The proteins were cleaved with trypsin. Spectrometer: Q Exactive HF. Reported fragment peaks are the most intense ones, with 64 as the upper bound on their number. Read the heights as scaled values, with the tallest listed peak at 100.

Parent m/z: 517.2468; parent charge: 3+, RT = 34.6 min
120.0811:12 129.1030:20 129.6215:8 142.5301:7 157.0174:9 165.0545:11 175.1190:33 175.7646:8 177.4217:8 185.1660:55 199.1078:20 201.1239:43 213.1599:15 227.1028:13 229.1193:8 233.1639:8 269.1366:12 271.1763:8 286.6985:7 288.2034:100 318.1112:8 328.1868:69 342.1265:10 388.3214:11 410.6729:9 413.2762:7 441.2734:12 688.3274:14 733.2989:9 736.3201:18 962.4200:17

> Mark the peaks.
175.1190 = y1 +R, 288.2034 = y2 +L, 962.4200 = y8, 213.1599 = b2 +IV, 328.1868 = b3 +D, 441.2734 = b4 +I, 271.1763 = y2-NH3, 185.1660 = a2, 413.2762 = a4, 199.1078 = internal-PE-CO, 201.1239 = internal-DI-CO, 227.1028 = internal-PE, 229.1193 = internal-DI

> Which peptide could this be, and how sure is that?
* IVDIM[+15.9949]PEDSMDLR 98%

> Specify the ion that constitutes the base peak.
mz=288.2034; ion=y2; description=the last 2 residues (LR), charge 1+

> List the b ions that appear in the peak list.
b2, b3 and b4.